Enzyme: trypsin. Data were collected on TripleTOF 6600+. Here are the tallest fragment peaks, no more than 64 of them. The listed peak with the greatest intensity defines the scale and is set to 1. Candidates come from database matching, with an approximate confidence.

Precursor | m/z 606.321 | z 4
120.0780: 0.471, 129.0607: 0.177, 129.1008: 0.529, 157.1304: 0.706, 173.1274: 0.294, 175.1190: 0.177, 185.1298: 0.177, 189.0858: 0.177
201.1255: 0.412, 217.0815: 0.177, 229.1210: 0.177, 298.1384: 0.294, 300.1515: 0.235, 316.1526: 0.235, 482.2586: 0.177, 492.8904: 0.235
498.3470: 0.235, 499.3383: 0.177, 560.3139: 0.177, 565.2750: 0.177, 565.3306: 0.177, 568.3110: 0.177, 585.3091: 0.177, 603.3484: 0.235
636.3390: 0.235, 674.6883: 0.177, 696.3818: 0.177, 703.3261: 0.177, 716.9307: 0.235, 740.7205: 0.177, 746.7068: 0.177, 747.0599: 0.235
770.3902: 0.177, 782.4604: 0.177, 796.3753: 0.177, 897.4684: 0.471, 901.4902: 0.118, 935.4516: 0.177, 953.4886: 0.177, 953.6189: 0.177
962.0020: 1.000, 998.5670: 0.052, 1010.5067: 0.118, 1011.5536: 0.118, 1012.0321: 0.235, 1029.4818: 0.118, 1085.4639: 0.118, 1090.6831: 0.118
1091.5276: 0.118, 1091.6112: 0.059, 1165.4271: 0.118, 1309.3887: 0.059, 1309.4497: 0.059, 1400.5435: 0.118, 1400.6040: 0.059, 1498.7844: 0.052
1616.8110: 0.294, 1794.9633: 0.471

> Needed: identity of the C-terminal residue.
R, arginine.

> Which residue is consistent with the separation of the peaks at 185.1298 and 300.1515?
gap=115.0217; residue=aspartate (D); residue mass=115.0269

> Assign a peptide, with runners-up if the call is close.
ALDTVEDDMTLQHDVKIPLLR
How sure: secure

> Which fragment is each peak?
a2 at 157.1304 | y1 at 175.1190 | b2 at 185.1298 | internal-DTV-18 at 298.1384 | b3 at 300.1515 | internal-DTV at 316.1526 | b5-18 at 482.2586 | y4 at 498.3470 | y14^3 at 560.3139 | y17^3 at 674.6883 | y12^2 at 716.9307 | y19^3 at 746.7068 | y13^2 at 782.4604 | y15^2 at 897.4684 | y16-17^2 at 953.4886 | y8 at 953.6189 | y16^2 at 962.0020 | y17^2 at 1011.5536 | y9 at 1090.6831

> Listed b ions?
b2 and b3.

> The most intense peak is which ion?
The peak at m/z 962.0020 is assigned to y16^2, which represents the last 16 residues (EDDMTLQHDVKIPLLR), charge 2+.

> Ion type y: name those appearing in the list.
y1, y4, y8, y9, y12, y13, y14, y15, y16, y17 and y19.

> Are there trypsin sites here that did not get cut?
1: after K16.